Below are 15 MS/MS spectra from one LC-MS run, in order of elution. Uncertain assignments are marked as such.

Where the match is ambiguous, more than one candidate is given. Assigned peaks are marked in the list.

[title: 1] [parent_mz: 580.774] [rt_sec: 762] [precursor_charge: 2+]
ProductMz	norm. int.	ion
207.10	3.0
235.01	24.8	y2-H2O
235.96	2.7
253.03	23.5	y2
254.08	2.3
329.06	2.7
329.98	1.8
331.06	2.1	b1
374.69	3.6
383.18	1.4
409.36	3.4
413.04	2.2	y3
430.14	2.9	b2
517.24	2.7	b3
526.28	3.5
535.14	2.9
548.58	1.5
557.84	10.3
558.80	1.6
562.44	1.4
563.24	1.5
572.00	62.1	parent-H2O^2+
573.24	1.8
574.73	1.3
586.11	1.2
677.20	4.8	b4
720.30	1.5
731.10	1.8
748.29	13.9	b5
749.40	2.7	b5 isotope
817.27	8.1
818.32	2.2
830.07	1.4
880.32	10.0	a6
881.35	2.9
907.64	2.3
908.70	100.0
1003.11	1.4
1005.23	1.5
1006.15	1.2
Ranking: {"(tmt)-TVSC(cam)AC(cam)PH": 0.99}
Formula: C44[13C]4H78N13[15N]O15S2
Share of listed intensity explained: 47%

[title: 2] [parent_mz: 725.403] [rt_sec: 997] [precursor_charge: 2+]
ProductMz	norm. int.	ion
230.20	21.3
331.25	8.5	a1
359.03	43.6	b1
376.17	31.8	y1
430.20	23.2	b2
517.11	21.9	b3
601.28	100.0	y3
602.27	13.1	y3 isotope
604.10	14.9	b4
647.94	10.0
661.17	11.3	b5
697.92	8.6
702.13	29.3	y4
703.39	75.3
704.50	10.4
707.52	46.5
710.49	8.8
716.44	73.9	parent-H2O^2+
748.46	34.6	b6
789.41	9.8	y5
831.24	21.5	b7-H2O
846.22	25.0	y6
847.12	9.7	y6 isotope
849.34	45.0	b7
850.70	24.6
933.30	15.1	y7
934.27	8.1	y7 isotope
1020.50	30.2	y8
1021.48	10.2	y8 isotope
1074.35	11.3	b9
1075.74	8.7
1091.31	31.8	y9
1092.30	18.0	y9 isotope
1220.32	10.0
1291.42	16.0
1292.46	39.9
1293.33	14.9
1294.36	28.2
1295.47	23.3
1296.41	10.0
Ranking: {"(tmt)-EASSGSTPQK(tmt)": 0.99}
Formula: C55[13C]8H106N14[15N]2O22
Share of listed intensity explained: 64%

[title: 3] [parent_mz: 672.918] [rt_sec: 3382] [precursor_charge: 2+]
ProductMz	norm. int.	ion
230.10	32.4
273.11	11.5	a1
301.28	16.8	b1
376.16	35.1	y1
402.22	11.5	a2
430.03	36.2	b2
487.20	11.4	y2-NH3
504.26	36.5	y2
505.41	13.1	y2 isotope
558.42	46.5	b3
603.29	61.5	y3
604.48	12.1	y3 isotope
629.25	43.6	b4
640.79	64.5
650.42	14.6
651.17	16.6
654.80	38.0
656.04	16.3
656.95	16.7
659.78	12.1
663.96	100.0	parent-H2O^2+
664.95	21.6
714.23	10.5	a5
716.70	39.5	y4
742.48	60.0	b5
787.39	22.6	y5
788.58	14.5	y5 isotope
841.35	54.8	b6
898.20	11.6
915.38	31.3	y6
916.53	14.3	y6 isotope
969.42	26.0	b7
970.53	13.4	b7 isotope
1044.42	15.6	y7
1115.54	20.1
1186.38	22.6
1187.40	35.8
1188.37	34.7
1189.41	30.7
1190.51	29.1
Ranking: {"(tmt)-AQ(deam)QALVQK(tmt)": 0.90, "(tmt)-AQQ(deam)ALVQK(tmt)": 0.10}
The fragments leave the site open.
Formula: C54[13C]8H107N13[15N]2O17
Share of listed intensity explained: 64%

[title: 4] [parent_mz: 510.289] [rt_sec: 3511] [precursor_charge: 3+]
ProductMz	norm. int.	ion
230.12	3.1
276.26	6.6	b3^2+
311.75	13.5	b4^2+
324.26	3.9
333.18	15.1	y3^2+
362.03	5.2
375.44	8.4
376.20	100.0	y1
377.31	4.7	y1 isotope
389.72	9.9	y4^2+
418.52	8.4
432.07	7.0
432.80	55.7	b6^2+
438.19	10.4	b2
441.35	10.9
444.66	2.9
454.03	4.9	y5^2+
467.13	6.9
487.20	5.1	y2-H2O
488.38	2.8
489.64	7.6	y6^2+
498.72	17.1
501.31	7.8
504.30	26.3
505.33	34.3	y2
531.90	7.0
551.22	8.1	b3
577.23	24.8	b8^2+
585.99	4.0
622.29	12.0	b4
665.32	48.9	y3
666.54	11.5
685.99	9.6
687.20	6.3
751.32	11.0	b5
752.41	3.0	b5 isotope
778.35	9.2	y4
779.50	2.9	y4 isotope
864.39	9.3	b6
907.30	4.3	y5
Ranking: {"(tmt)-AHIAQ(deam)LC(cam)EK(tmt)": 0.99}
Formula: C61[13C]8H115N15[15N]2O19S
Share of listed intensity explained: 73%

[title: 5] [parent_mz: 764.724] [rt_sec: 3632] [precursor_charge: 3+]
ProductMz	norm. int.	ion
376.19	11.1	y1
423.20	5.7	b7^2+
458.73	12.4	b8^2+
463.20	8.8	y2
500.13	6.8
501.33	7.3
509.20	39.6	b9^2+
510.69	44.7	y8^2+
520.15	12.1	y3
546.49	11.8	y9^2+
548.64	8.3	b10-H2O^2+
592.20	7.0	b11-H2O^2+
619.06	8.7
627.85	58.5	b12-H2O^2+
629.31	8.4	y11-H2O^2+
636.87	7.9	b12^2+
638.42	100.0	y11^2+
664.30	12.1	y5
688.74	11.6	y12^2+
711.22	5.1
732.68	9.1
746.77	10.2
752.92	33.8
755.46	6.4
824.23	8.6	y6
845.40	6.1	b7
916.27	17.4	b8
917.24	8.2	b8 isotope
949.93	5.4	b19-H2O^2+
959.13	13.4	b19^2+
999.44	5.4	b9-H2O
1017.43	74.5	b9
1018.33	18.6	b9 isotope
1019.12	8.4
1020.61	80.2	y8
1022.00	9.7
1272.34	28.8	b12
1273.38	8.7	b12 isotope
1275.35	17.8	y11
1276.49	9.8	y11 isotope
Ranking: {"(tmt)-VEGSN(deam)GAATPSAPVC(cam)GSGSK(tmt)": 0.85}
Formula: C89[13C]8H160N24[15N]2O35S
Share of listed intensity explained: 86%

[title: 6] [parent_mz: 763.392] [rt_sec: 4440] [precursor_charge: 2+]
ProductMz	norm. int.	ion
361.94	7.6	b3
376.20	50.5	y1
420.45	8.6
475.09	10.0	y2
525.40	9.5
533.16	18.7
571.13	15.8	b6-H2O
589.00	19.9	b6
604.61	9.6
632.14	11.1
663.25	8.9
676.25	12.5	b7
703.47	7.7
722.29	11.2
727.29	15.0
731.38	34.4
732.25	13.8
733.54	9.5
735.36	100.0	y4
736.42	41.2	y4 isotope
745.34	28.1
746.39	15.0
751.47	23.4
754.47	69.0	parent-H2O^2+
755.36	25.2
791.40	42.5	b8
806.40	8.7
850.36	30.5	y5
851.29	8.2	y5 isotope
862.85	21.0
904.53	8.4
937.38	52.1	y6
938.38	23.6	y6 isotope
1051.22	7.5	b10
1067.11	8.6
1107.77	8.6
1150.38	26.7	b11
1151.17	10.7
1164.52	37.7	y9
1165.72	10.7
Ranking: {"M(ox)DVGGLSDPYVK(tmt)": 0.99}
Formula: C64[13C]4H109N14[15N]O22S
Share of listed intensity explained: 63%

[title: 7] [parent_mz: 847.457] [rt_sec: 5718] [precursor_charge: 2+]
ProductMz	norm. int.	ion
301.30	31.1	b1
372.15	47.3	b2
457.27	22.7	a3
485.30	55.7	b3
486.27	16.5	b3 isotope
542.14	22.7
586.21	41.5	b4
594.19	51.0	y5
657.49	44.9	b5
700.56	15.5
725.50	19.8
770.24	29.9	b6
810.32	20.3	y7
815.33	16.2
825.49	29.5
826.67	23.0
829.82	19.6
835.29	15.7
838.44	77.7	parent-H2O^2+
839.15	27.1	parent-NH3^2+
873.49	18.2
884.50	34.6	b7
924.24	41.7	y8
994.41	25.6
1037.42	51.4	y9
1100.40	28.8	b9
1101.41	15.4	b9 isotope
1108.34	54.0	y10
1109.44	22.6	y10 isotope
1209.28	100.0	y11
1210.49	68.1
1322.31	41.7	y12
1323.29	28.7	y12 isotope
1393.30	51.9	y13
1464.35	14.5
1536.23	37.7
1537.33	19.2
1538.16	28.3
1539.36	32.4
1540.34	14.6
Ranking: {"(tmt)-AAITALNSESNFAR": 0.99}
Formula: C70[13C]4H121N20[15N]O24
Share of listed intensity explained: 69%

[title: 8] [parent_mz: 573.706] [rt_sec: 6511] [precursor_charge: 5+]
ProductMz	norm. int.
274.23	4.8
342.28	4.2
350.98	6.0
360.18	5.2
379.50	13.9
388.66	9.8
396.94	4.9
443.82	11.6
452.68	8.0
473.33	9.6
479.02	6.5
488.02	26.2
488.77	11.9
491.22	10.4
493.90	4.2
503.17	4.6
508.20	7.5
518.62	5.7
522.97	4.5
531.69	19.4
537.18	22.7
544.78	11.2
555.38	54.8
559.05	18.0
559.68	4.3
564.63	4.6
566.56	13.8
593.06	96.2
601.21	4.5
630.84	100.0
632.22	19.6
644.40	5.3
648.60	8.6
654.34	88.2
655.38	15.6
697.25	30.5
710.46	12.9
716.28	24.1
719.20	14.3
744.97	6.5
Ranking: unknown

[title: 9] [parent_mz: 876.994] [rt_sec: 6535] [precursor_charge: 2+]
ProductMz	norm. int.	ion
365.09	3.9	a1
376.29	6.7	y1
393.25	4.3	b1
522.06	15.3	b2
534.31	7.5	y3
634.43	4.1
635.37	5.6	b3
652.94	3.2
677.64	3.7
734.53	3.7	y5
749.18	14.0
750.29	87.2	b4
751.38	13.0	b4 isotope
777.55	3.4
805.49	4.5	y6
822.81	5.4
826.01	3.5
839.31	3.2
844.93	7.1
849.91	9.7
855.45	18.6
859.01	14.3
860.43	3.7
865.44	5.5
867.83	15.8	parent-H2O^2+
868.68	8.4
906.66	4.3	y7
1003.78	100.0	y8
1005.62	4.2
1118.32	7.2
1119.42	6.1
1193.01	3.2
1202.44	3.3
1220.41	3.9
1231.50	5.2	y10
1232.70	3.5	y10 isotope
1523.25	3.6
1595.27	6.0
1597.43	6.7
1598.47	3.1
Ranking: {"(tmt)-YQ(deam)LDPTASISAK(tmt)": 0.98}
Formula: C73[13C]8H131N15[15N]2O25
Share of listed intensity explained: 64%

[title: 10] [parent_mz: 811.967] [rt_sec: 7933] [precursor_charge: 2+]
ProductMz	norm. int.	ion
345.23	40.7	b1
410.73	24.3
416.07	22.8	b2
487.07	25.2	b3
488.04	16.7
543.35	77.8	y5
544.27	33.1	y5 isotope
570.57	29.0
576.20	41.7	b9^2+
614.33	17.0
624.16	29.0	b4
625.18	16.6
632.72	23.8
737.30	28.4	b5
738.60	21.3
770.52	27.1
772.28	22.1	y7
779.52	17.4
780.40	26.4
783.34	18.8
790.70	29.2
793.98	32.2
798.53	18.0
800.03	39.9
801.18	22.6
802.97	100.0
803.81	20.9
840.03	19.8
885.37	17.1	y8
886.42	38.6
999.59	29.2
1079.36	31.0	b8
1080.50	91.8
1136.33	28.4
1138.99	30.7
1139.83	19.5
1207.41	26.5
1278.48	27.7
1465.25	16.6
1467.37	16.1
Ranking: {"(tmt)-DAAHLLNDALAIR at M+1": 0.80, "(tmt)-DAAHLLN(deam)DALAIR": 0.20}
Deamidation and a 13C precursor both add about 1 Da.

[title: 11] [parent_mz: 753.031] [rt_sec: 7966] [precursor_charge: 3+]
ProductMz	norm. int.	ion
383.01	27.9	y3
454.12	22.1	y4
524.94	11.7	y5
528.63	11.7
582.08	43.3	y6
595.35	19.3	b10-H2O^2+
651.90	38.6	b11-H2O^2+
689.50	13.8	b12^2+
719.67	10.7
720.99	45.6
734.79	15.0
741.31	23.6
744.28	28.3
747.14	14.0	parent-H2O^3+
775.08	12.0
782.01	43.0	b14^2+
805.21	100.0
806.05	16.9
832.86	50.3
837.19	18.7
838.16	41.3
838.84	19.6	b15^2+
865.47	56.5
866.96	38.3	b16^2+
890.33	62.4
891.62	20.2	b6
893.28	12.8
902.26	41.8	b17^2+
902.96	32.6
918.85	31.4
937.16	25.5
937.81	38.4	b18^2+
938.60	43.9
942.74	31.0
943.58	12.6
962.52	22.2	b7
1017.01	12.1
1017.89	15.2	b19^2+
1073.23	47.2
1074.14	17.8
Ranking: {"(tmt)-QAFTDVATGSLGQGLGAAC(cam)GM(ox)": 0.90}
Formula: C91[13C]4H154N25[15N]O33S2
Share of listed intensity explained: 36%

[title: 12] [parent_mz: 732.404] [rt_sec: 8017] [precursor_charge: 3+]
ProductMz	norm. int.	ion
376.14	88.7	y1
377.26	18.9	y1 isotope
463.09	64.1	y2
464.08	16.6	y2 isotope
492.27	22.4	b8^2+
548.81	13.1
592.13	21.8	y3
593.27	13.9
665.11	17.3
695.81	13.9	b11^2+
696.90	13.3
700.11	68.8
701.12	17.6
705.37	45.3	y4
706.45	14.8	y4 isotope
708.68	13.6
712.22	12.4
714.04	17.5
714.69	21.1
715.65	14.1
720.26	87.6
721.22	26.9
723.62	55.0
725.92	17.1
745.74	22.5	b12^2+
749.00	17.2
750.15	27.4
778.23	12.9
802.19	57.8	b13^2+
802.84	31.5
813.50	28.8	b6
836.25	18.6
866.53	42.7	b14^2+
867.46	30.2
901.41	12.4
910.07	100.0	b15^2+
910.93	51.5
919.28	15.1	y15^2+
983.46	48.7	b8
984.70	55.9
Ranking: {"(tmt)-QSVAVVAVSC(cam)C(cam)VIESK(tmt) at M+1": 0.99}
Formula: C88[13C]8H166N22[15N]2O29S2
Share of listed intensity explained: 48%

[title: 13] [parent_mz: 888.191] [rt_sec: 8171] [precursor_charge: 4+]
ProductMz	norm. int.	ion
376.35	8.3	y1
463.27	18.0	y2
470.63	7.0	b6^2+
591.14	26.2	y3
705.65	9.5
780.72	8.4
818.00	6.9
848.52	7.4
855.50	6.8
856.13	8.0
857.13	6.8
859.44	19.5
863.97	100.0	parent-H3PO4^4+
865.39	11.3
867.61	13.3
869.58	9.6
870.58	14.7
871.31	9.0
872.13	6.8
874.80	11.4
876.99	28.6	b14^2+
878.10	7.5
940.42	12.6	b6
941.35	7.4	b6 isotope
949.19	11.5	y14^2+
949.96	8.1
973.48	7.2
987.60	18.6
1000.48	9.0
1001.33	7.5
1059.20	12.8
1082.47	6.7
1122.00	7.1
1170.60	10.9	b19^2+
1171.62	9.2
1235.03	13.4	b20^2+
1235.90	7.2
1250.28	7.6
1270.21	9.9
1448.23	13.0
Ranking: {"(tmt)-GHTQTWPDTSSPEVMQTQVES(ph)PLLQSK(tmt)": 0.55, "(tmt)-GHTQTWPDTSS(ph)PEVMQTQVESPLLQSK(tmt)": 0.20}
The fragments leave the site open.

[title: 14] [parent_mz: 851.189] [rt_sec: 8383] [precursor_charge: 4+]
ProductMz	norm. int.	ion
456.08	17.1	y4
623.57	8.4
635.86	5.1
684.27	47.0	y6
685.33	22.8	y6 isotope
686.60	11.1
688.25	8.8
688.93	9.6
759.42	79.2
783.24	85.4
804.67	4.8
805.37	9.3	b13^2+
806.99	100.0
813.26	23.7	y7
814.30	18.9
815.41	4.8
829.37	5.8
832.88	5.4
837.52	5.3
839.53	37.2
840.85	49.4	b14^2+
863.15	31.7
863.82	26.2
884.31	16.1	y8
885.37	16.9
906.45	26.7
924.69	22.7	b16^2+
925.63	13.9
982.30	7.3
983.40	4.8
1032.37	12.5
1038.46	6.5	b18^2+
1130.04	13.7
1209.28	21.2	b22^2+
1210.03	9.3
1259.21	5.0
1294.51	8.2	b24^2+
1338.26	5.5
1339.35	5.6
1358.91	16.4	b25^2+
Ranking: {"(tmt)-LGAEEERPGTPELAPAPMQAAAVAEPMPSPR at M+2": 0.90}
Formula: C144[13C]4H240N39[15N]O47S2
Share of listed intensity explained: 31%

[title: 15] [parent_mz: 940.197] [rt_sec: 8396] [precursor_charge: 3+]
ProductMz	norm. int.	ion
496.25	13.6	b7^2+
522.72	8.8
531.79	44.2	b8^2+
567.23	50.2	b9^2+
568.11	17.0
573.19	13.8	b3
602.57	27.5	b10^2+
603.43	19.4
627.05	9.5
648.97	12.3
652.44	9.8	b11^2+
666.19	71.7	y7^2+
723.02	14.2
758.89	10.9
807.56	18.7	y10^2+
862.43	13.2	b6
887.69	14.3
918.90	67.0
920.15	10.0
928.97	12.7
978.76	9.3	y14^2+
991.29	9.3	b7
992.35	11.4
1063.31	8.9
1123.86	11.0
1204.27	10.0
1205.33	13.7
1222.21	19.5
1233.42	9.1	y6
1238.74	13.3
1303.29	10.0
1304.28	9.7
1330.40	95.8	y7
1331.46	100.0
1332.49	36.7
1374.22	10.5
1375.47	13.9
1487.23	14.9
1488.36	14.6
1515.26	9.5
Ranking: {"(tmt)-LTESSDEAAAVALPEEELK(tmt)K(tmt) at M+1": 0.90}
Formula: C115[13C]12H212N25[15N]3O42
Share of listed intensity explained: 43%

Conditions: Species listed for the study: Homo sapiens and Mus musculus. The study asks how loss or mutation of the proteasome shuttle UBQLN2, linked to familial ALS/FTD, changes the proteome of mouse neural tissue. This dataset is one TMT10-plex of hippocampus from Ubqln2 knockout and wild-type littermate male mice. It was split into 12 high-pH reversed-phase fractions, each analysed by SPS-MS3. Recorded for this sample: material: hippocampus; tmt channels: Ubqln2 knockout and wild type littermates mixed; method: TMT10-plex SPS-MS3, Orbitrap Fusion; fraction: 10. The digestion used trypsin. Fragment ions were generated by CID. Expect fragment mass errors of up to 0.5 m/z.